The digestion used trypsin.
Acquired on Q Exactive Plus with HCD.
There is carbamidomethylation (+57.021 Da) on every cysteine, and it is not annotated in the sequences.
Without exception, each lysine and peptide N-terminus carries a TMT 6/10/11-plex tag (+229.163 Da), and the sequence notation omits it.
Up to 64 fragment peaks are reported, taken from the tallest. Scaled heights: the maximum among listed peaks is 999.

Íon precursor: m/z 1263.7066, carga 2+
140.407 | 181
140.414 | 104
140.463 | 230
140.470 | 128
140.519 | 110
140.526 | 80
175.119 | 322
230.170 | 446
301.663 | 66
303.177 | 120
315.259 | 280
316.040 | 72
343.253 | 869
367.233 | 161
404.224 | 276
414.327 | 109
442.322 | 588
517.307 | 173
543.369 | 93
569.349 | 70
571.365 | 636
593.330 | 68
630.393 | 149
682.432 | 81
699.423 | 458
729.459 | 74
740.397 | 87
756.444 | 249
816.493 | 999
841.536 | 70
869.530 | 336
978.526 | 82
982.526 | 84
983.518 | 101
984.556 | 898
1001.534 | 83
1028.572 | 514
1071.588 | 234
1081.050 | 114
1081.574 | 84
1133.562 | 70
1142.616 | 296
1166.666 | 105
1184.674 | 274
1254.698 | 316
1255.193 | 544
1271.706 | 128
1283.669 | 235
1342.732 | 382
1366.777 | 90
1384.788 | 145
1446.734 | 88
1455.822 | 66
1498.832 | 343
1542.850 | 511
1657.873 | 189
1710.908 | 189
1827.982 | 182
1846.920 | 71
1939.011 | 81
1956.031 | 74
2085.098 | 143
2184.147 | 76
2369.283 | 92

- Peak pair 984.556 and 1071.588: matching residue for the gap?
  The difference is 87.032, which corresponds to serine (S), residue mass 87.032.

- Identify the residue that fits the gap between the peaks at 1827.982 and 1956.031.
  The difference is 128.049, which corresponds to glutamine (Q), residue mass 128.059.

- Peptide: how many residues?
  21 amino acid residues.

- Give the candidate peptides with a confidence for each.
  LVEQGIDSISLNPDSVLLTQR
Certainty: 0.99

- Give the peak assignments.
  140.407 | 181 none
140.414 | 104 none
140.463 | 230 none
140.470 | 128 none
140.519 | 110 none
140.526 | 80 none
175.119 | 322 y1
230.170 | 446 tag ion
301.663 | 66 none
303.177 | 120 y2
315.259 | 280 a1
316.040 | 72 none
343.253 | 869 b1
367.233 | 161 none
404.224 | 276 y3
414.327 | 109 a2
442.322 | 588 b2
517.307 | 173 y4
543.369 | 93 a3
569.349 | 70 none
571.365 | 636 b3
593.330 | 68 none
630.393 | 149 y5
682.432 | 81 none
699.423 | 458 b4
729.459 | 74 y6
740.397 | 87 none
756.444 | 249 b5
816.493 | 999 y7
841.536 | 70 a6
869.530 | 336 b6
978.526 | 82 y18(2+)
982.526 | 84 none
983.518 | 101 none
984.556 | 898 b7
1001.534 | 83 none
1028.572 | 514 y9
1071.588 | 234 b8
1081.050 | 114 none
1081.574 | 84 none
1133.562 | 70 none
1142.616 | 296 y10
1166.666 | 105 b9-H2O
1184.674 | 274 b9
1254.698 | 316 prec-H2O(2+)
1255.193 | 544 prec-NH3(2+)
1271.706 | 128 b10
1283.669 | 235 none
1342.732 | 382 y12
1366.777 | 90 b11-H2O
1384.788 | 145 b11
1446.734 | 88 none
1455.822 | 66 y13
1498.832 | 343 b12
1542.850 | 511 y14
1657.873 | 189 y15
1710.908 | 189 b14
1827.982 | 182 y17
1846.920 | 71 none
1939.011 | 81 y18-NH3
1956.031 | 74 y18
2085.098 | 143 y19
2184.147 | 76 y20
2369.283 | 92 none